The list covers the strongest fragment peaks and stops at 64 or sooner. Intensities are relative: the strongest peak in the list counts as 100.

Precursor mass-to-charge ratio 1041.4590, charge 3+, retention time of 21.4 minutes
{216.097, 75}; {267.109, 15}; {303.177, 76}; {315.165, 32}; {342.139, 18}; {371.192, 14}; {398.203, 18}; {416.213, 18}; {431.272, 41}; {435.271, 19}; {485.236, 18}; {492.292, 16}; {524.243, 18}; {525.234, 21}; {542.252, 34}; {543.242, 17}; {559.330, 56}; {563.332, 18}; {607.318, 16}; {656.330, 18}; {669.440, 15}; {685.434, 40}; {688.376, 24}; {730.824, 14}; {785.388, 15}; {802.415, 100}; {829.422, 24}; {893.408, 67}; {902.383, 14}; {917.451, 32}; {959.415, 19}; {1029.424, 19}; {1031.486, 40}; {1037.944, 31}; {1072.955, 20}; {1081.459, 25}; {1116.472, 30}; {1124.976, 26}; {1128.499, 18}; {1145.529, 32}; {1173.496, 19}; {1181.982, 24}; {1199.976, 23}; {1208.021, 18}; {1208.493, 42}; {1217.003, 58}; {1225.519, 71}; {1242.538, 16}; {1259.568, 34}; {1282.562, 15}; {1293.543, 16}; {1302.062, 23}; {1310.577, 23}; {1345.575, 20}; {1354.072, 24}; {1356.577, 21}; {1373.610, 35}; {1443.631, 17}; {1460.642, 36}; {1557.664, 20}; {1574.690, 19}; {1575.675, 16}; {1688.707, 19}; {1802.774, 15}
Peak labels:
303.177 y2
431.272 y3
559.330 y4
688.376 y5
802.415 y6
917.451 y7
1031.486 y8
1145.529 y9
1259.568 y10
1373.610 y11
1460.642 y12
730.824 y12 2+
1574.690 y13
1802.774 y15
1037.944 y18 2+
1081.459 y19 2+
1124.976 y20 2+
1225.519 y22 2+
1310.577 y24 2+
1354.072 y25 2+
315.165 b3
416.213 b4
785.388 y6-NH3
1128.499 y9-NH3
1242.538 y10-NH3
1356.577 y11-NH3
1443.631 y12-NH3
1557.664 y13-NH3
1029.424 y18-NH3 2+
1072.955 y19-NH3 2+
1116.472 y20-NH3 2+
1173.496 y21-NH3 2+
1217.003 y22-NH3 2+
1302.062 y24-NH3 2+
1345.575 y25-NH3 2+
398.203 b4-H2O
485.236 b5-H2O
542.252 b6-H2O
543.242 b6-NH3
656.330 b7-NH3
216.097 internal NT
ID: SLNTSGISNSSGTNNNNSNNNNDNEQKQR (0.99)
Modifications: none; Chemical formula: C117H192N46O55; Bond coverage: 20 of 28; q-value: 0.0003; Organism: Saccharomyces cerevisiae; Order not fixed by the main ion series: S1-N3, G6-I7, S8-N9, G12-N14, Q28-R29

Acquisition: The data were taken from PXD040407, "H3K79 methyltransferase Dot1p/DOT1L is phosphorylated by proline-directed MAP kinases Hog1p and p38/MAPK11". The specimen is from Saccharomyces cerevisiae. The study maps sites on the H3K79 methyltransferase Dot1p that are phosphorylated by the MAP kinase Hog1p, using in vitro kinase assays with dead-kinase controls (Hog1p-K52R, Hog1p-D144A) to rule out co-purified kinases. This entry holds one run: Dot1p purified from a yeast hog1 slt2 double-knockout strain. Recorded for this sample: material: purified Dot1p protein (gel band). Enzyme used for proteolysis: trypsin. The spectra were recorded on Q Exactive HF.